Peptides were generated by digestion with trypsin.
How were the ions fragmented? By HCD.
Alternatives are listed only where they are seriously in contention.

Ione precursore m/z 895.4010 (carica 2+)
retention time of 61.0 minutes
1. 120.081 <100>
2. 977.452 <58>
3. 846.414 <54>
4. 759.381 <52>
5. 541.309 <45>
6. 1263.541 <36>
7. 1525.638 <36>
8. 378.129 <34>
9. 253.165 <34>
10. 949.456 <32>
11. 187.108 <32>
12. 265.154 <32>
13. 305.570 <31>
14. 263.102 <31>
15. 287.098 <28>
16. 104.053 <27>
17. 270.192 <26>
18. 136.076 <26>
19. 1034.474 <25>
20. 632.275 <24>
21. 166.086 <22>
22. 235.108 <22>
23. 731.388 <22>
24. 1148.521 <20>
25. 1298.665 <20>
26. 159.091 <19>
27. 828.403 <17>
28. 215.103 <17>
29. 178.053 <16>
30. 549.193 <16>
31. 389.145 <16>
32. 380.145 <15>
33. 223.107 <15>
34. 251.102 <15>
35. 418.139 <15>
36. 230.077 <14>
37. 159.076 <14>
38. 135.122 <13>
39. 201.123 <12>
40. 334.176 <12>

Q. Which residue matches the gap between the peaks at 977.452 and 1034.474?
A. The observed gap, 57.022, agrees with the residue mass of glycine (G), 57.021.

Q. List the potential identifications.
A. IRVGDSMSMGNDFDVF (0.99)

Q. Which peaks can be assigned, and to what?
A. 166.086: y1, 265.154: y2, 270.192: b2, 541.309: b5, 759.381: b7, 846.414: b8, 977.452: b9, 1034.474: b10, 1148.521: b11, 1263.541: b12, 632.275: b12(2+), 1525.638: b14, 253.165: b2-17, 828.403: b8-18, 731.388: a7, 949.456: a9, 187.108: DV-28 internal, 215.103: DV internal, 230.077: ND internal, 235.108: DF-28 internal, 263.102: DF internal, 287.098: GND internal, 378.129: DFD internal, 418.139: MGND internal, 104.053: immonium M, 120.081: immonium F